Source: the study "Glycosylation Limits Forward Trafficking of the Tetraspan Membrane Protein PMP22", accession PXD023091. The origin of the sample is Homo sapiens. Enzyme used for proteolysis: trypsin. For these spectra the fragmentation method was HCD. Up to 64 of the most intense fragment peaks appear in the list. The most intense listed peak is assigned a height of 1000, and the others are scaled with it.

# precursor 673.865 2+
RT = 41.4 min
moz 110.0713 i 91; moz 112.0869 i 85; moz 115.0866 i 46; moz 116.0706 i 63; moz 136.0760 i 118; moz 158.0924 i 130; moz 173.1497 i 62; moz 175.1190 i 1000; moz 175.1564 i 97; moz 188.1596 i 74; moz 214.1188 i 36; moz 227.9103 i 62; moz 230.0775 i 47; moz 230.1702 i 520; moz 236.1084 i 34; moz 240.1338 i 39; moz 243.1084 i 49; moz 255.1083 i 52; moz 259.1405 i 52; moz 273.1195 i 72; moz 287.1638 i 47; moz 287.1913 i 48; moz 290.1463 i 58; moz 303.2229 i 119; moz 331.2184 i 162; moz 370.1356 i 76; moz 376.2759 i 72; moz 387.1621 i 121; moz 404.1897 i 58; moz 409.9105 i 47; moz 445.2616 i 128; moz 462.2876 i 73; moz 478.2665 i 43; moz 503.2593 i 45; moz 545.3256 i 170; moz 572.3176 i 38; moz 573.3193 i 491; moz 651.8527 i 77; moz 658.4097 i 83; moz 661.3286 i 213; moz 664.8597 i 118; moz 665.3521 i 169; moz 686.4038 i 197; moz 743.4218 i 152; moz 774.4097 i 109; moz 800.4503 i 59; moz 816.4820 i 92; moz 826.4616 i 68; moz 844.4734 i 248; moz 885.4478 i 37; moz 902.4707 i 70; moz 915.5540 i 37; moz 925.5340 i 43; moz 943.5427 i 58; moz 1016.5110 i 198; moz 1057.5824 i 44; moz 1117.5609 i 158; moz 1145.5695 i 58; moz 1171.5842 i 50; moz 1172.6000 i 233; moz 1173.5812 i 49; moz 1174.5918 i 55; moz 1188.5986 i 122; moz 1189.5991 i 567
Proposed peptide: (+229.16)-TNQIGTVNDR, 0.99
Chemical formula: C52[13C]4H96N17[15N]O20
Calculated monoisotopic mass: 1345.7153 Da
Intensity explained: 66%
Cleavages seen: 9 of 9
Organism: Homo sapiens
Measured neutral mass: 1345.715 Da
Residues whose order the peaks leave open: none
Peak labels: 175.12 -> y1 +R, 290.15 -> y2 +D, 404.19 -> y3 +N, 503.26 -> y4 +V, 661.33 -> y6 +GT, 774.41 -> y7 +I, 902.47 -> y8 +Q, 1016.51 -> y9 +N, 331.22 -> b1 +(+229.16)-T, 445.26 -> b2 +N, 573.32 -> b3 +Q, 686.40 -> b4 +I, 743.42 -> b5 +G, 844.47 -> b6 +T, 943.54 -> b7 +V, 1057.58 -> b8 +N, 158.09 -> y1-NH3, 273.12 -> y2-NH3, 387.16 -> y3-NH3, 885.45 -> y8-NH3, 826.46 -> b6-H2O, 925.53 -> b7-H2O, 303.22 -> a1, 545.33 -> a3, 658.41 -> a4, 816.48 -> a6, 664.86 -> p-H2O^2+, 665.35 -> p-NH3^2+, 214.12 -> int(VN), 230.08 -> int(ND), 243.11 -> int(NQ), 112.09 -> imm R-NH3, 230.17 -> cleaved tag